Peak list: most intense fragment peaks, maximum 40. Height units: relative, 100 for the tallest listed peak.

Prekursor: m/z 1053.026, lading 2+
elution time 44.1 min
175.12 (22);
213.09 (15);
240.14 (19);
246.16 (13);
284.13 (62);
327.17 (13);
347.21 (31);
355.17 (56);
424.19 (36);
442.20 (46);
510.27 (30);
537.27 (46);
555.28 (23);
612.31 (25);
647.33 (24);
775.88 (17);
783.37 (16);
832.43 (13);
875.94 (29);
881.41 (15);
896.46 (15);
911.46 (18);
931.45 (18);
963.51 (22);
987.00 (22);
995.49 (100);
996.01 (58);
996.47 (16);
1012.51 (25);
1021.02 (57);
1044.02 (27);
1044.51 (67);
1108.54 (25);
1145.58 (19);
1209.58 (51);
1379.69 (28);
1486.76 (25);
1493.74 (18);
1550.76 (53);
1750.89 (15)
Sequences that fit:
  DPAASLGNGLTINSM[Oxidation]HYTAR	99%
Mods: oxidation on M15; Theoretical neutral mass: 2104.0008 Da; Matched intensity: 82%; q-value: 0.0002; From protein: Arginine deiminase (arcA, A0AAW9JM70); Organism: Carnobacterium maltaromaticum; Observed mass: 2104.037 Da; Stretches of unproven order: D1-P2, I12-N13, S14-M15
Matched peaks:
precursor-NH3++ 1044.51
b3+ 284.13
precursor-CH4SO++ 1021.02
b4+ 355.17
y14+ 1550.76
y10+ 1209.58
b6-H2O+ 537.27
b5+ 442.20
b5-H2O+ 424.19
y3+ 347.21
y4+ 510.27
y16++ 875.94
y12+ 1379.69
precursor-H2O++ 1044.02
b7+ 612.31
y14-CH4SO+ 1486.76
y9+ 1108.54
y5+ 647.33
b6+ 555.28
y1+ 175.12
y19-NH3++ 987.00
internal PAA 240.14
y10-CH4SO+ 1145.58
y13+ 1493.74
y17++ 911.46
y8-CH4SO+ 931.45
y14++ 775.88
b9+ 783.37
b10+ 896.46
b2+ 213.09
y16+ 1750.89
y7+ 881.41
y15++ 832.43
a4+ 327.17
y2+ 246.16

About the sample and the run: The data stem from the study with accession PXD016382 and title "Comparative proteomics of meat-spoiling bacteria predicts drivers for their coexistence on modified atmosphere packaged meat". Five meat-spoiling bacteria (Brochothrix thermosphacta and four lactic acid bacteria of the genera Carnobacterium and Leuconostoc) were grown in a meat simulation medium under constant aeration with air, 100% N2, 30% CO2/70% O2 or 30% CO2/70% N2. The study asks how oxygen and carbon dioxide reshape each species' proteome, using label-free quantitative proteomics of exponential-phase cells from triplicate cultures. Experimental condition: material: bacterial cells; medium: meat simulation medium; time: exponential growth phase. Proteins were cut into peptides with trypsin. Instrument = Q Exactive HF-X; fragmentation = HCD.